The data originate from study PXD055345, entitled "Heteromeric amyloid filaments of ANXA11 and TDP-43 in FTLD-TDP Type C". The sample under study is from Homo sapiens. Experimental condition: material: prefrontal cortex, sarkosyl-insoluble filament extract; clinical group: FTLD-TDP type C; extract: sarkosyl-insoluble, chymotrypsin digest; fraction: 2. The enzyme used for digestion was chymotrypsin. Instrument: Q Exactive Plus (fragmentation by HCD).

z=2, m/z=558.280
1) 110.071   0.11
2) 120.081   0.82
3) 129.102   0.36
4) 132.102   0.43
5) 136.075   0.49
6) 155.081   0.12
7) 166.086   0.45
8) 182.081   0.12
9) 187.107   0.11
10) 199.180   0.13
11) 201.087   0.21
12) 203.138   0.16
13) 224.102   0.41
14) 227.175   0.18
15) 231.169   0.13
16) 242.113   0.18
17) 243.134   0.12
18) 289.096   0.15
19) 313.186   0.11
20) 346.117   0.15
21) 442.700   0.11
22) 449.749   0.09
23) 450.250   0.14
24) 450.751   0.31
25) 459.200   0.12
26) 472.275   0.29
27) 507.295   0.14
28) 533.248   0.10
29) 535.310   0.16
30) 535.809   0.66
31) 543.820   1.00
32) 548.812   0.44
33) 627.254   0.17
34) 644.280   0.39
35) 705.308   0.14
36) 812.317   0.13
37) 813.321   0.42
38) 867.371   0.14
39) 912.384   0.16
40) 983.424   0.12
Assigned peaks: 132.102 y1; 231.169 y2; 289.096 b2; 346.117 b3; 459.200 b4; 472.275 y5; 627.254 b6-17; 644.280 b6; 867.371 b9-18
Top candidate: C(cam)QGLGQPGSVL (prob. 0.99)
Mods: carbamidomethylation on C1; Chemical formula: C46H78N14O16S; Monoisotopic mass: 1114.5441 Da; Intensity explained: 19%; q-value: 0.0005; From protein: Ribonuclease inhibitor (RNH1, P13489); Position in protein: 362-372; Species: Homo sapiens; Neutral mass: 1114.545 Da; Order not fixed by the main ion series: C1-Q2, G5-Q6, P7-S9